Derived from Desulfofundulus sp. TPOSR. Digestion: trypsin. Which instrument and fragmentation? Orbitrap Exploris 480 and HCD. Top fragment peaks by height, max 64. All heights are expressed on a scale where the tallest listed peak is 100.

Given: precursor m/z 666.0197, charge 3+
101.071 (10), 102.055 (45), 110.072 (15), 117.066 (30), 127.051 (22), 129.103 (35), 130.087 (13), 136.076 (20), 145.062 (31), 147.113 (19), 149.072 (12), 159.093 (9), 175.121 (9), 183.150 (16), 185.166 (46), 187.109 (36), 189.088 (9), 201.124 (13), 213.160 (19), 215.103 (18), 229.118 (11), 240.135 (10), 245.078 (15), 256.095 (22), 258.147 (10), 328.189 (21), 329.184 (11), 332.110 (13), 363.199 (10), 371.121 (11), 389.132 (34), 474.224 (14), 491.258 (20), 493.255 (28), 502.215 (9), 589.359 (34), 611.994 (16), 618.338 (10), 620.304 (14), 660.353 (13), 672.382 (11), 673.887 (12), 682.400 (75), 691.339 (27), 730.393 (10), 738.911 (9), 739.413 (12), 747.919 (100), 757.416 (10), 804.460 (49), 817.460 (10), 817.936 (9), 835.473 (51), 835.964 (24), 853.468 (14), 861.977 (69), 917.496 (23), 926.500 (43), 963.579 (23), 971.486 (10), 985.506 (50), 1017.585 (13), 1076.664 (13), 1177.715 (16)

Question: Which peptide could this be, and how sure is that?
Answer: GSEDIMWTIKFRNGTIK
Est. probability: 99%

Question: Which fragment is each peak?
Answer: 102.055: imm(E), 117.066: a2, 127.051: b2-H2O, 129.103: y1-H2O, 130.087: y1-NH3, 145.062: b2, 147.113: y1, 159.093: imm(W), 201.124: y4-NH3²⁺, 229.118: int DI, 245.078: int ED, 256.095: b3-H2O, 258.147: y5-NH3²⁺, 332.110: int SED, 371.121: b4-H2O, 389.132: b4, 474.224: a5, 502.215: b5, 589.359: y10²⁺, 673.887: y11-NH3²⁺, 682.400: y11²⁺, 738.911: y12-H2O²⁺, 739.413: y12-NH3²⁺, 747.919: y12²⁺, 804.460: y13²⁺, 853.468: y14-NH3²⁺, 861.977: y14²⁺, 917.496: y15-H2O²⁺, 926.500: y15²⁺, 963.579: y8, 1076.664: y9, 1177.715: y10

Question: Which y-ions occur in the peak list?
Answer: y1, y8, y9, y10, y11, y12, y13, y14 and y15.

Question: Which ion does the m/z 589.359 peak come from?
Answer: m/z 589.359 corresponds to y10²⁺, i.e. the last 10 residues (TIKFRNGTIK), charge 2+.